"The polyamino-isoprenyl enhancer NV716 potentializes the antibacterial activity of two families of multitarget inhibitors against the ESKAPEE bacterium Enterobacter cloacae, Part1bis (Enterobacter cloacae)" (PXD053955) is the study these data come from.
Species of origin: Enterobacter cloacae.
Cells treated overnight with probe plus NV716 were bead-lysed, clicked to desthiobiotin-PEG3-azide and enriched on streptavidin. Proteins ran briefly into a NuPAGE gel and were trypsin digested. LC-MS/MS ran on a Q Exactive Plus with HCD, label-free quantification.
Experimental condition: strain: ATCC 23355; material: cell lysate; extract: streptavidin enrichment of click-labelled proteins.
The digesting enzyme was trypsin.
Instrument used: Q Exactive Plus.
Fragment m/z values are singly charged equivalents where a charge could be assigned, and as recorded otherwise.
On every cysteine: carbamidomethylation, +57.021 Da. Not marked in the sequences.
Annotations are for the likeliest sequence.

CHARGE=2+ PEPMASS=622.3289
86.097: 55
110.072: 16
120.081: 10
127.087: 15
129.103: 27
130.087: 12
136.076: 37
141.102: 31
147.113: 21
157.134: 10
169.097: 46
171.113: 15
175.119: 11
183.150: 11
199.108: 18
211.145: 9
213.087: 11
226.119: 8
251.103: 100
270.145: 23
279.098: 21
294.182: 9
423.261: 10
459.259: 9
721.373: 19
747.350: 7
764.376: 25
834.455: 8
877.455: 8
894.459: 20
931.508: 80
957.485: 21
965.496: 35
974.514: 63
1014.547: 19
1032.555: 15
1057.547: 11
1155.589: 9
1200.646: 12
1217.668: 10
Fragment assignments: 147.11 = y1, 764.38 = y5, 877.46 = y6, 974.51 = y7, 169.10 = b2, 270.15 = b3, 129.10 = y1-18, 130.09 = y1-17, 747.35 = y5-17, 957.49 = y7-17, 1057.55 = y8-18, 1155.59 = y9-17, 141.10 = a2, 86.10 = immonium L/I
First choice: APTPLWMK(+43.01)EK - 0.85
Modified residues: carbamylation on K8
Chemical formula: C57H90N14O15S
Theoretical neutral mass: 1242.6431 Da
Intensity explained: 40%
Bond coverage: 5 of 9